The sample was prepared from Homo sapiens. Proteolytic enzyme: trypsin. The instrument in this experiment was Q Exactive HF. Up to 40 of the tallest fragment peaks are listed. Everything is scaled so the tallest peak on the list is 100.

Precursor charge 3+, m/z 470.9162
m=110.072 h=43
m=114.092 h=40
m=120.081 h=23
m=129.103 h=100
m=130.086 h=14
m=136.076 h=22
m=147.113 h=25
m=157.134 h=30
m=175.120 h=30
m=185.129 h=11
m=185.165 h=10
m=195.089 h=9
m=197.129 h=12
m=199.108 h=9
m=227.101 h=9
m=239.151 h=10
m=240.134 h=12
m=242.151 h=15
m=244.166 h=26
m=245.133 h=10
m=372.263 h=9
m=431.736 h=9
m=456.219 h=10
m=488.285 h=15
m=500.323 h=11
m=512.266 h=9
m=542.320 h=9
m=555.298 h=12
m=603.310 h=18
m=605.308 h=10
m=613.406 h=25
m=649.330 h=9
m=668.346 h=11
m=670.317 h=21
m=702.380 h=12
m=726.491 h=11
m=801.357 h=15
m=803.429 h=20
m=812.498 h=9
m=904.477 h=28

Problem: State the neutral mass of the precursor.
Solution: 1409.727 Da [(m/z − 1.00728) × 3].

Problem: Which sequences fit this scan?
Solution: LAQGHTTVDELAR - 99%

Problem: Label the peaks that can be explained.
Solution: 110.072 = H immonium | 157.134 = a2 | 175.120 = y1 | 185.129 = b2 | 245.133 = b5-H2O²⁺ | 488.285 = y4 | 512.266 = y9-H2O²⁺ | 603.310 = y5 | 649.330 = y12²⁺ | 702.380 = y6 | 803.429 = y7 | 904.477 = y8

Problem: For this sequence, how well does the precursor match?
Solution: Taking 470.9160 as the calculated m/z, the error equals +0.3 ppm.

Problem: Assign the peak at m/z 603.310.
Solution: The peak at m/z 603.310 belongs to y5, i.e. the last 5 residues (DELAR), charge 1+.

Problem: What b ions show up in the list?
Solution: b2.

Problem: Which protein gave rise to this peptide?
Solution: Plectin (PLEC, Q15149), residues 2809 to 2821.